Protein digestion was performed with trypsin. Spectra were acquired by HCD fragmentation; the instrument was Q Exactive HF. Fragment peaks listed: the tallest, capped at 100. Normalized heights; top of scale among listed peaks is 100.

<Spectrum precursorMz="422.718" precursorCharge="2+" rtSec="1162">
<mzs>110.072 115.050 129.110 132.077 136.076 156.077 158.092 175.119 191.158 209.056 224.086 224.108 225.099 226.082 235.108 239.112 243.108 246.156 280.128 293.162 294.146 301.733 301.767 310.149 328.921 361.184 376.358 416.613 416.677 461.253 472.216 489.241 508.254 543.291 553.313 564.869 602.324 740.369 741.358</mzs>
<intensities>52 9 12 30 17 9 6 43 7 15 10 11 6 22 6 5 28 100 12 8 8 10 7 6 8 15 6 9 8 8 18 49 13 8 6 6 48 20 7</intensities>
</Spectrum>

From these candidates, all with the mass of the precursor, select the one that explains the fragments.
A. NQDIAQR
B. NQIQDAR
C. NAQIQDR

B - NQIQDAR. How many b and y ions does each candidate match? 3 for A, 6 for B and 1 for C.

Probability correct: 99%
Explained peaks:
| m/z | ion |
|---|---|
| 158.09 | y_1-NH3 |
| 175.12 | y_1 |
| 225.10 | b_2-H2O |
| 226.08 | b_2-NH3 |
| 243.11 | b_2 |
| 246.16 | y_2 |
| 361.18 | y_3 |
| 472.22 | y_4-NH3 |
| 489.24 | y_4 |
| 602.32 | y_5 |